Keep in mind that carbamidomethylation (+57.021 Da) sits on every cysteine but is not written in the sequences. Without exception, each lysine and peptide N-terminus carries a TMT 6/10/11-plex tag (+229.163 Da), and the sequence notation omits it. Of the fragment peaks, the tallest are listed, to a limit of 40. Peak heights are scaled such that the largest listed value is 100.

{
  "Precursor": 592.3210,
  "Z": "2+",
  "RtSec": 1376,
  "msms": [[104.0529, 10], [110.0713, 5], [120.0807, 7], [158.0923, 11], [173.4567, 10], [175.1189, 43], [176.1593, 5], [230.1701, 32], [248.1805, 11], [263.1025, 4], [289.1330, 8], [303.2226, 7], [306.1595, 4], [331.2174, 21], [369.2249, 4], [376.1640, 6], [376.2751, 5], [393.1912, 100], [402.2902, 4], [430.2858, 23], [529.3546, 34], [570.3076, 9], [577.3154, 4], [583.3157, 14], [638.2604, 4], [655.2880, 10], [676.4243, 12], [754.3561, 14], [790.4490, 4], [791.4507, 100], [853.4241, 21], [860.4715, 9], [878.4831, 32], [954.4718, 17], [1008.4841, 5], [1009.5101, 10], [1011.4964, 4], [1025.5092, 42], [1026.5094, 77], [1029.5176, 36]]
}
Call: TVVFDSMR
Posterior probability: 99%
Precursor mass error: +0.4 ppm; Matched intensity: 68%; Cleavages seen: 7 of 7; Organism: Homo sapiens; Measured neutral mass: 1182.627 Da; Order not fixed by the main ion series: none
Marked peaks: {"immonium M": 104.0529, "immonium F": 120.0807, "y1-NH3": 158.0923, "y1": 175.1189, "whole tag": 230.1701, "internal FD": 263.1025, "y2-NH3": 289.1330, "a1": 303.2226, "y2": 306.1595, "b1": 331.2174, "y3-NH3": 376.1640, "y3": 393.1912, "a2": 402.2902, "b2": 430.2858, "b3": 529.3546, "precursor-H2O^2": 583.3157, "y5-NH3": 638.2604, "y5": 655.2880, "b4": 676.4243, "y6": 754.3561, "b5": 791.4507, "y7": 853.4241, "b6-H2O": 860.4715, "b6": 878.4831}

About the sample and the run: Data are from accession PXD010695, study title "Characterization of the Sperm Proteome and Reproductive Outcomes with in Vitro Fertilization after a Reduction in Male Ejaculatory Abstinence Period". The material is from Homo sapiens. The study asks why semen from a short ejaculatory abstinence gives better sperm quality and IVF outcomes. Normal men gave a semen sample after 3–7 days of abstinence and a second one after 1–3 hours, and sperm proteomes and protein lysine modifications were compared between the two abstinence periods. Digestion: trypsin. The spectra come from Orbitrap Fusion, and fragmentation was by HCD.